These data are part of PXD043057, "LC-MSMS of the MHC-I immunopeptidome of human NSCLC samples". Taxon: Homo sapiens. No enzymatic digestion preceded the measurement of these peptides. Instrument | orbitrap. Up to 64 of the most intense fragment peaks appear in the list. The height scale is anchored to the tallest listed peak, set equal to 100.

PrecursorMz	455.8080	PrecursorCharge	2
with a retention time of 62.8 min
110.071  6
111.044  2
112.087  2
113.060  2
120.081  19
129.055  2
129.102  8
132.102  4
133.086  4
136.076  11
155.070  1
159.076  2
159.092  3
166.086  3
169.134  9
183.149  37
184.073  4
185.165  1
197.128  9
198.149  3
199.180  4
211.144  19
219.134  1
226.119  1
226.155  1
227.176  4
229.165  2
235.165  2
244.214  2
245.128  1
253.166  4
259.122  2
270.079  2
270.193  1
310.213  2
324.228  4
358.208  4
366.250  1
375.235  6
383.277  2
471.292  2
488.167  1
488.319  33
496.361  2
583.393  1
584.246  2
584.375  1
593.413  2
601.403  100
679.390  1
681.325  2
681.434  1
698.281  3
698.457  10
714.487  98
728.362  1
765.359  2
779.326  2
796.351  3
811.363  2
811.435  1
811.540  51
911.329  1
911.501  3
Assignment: VPLIIRSI (prob. 95%) or VPLISRLL (prob. 5%)
The fragments do not clearly separate these candidates.
Precursor error: +0.3 ppm; Intensity explained: 76%; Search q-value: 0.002; Species: Homo sapiens; Residues the ladder does not order: none
Peak assignments (first sequence): 112.087 = imm. R-NH3, 132.102 = y1+, 169.134 = a2+, 183.149 = int. PL-CO, 197.128 = b2+, 199.180 = int. LI-CO, 211.144 = int. PL, 219.134 = y2+, 227.176 = int. LI, 270.193 = int. IR, 310.213 = b3+, 324.228 = int. PLI, 358.208 = y3-NH3+, 375.235 = y3+, 383.277 = int. IIR, 471.292 = y4-NH3+, 488.319 = y4+, 496.361 = int. LIIR, 583.393 = y5-H2O+, 584.375 = y5-NH3+, 593.413 = int. PLIIR, 601.403 = y5+, 714.487 = y6+, 811.540 = y7+